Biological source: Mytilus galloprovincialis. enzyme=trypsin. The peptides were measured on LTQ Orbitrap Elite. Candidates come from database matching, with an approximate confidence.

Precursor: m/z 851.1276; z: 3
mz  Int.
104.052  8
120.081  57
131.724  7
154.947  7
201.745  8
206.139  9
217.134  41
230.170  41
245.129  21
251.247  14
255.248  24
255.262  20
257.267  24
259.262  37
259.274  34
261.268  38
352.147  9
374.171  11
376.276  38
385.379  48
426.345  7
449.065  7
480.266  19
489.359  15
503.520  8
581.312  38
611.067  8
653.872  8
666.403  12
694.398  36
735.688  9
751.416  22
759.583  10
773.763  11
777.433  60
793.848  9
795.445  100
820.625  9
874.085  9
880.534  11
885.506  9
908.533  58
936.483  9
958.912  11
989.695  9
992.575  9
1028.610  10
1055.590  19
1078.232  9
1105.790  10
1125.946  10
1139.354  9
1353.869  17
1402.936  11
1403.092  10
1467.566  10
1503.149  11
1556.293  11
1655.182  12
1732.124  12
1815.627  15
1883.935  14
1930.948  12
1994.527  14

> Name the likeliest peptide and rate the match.
[+229.1629]-SYTLTLFMPFENFNQIK[+229.1629]
Probability correct: 99%

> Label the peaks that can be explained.
104.052 is imm. M, 120.081 is imm. F, 230.170 is intact tag, 374.171 is PFE internal, 376.276 is y1, 480.266 is b2, 489.359 is y2, 581.312 is b3, 666.403 is a4, 694.398 is b4, 777.433 is b5-H2O, 795.445 is b5, 880.534 is a6, 908.533 is b6, 992.575 is y6, 1055.590 is b7